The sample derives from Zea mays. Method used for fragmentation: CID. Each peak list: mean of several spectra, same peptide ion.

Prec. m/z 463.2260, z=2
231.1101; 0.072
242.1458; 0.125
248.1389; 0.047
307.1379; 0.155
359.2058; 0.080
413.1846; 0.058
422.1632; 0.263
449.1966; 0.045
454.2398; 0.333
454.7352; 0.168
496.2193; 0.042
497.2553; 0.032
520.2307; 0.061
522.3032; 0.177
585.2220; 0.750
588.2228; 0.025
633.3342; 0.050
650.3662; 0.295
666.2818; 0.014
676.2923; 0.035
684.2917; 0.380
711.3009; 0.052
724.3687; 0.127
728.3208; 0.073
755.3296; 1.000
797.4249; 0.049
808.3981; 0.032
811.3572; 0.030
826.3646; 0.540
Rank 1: VAAVYDC[+57.0215]K - 0.99
Molecular formula: C40H64N10O13S | Calculated mass: 924.4375 Da | Bond coverage: 6 of 7 | Residues the ladder does not order: C7-K8
Annotation:
mz,ion
307.1379,y2
422.1632,y3
585.2220,y4
684.2917,y5
755.3296,y6
826.3646,y7
242.1458,b3
666.2818,y5-H2O
449.1966,int(AVYD)